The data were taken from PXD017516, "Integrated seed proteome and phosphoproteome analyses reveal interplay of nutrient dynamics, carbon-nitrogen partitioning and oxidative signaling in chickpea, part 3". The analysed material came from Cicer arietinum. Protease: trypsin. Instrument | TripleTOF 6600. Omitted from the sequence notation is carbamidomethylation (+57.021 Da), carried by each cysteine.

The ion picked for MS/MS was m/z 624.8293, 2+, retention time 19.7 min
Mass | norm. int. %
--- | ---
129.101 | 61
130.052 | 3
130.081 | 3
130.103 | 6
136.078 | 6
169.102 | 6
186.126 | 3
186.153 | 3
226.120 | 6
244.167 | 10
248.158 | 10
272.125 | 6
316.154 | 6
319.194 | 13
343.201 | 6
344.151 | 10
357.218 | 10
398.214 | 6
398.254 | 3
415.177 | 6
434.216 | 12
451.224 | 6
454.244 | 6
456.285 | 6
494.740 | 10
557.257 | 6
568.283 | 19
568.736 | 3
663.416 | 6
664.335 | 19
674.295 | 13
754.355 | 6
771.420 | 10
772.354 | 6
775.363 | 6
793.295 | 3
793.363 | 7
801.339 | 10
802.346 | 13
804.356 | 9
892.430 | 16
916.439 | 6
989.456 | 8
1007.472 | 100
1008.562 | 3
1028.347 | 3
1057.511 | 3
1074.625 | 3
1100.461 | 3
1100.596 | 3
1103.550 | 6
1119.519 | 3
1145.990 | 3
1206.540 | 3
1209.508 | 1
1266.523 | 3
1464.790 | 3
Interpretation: IKDVEMVDATK
P(correct): 99%
Modified residues: none
Precursor mass error: +0.7 ppm
Matched intensity: 54%
Bonds covered: 8 of 10
Protein match: Nucleolin 2 isoform X1 (LOC101502047, A0A3Q7XU17)
Location: 373-383
Protein's organism: Cicer arietinum
Measured neutral mass: 1247.644 Da
Order not fixed by the main ion series: M6-V7, T10-K11
Ions assigned:
- 248.158: y2 +TK
- 319.194: y3 +A
- 434.216: y4 +D
- 664.335: y6 +MV
- 793.363: y7 +E
- 892.430: y8 +V
- 1007.472: y9 +D
- 568.283: y10^2 +K
- 357.218: b3 +IKD
- 456.285: b4 +V
- 129.101: y1-18
- 775.363: y7-18
- 989.456: y9-18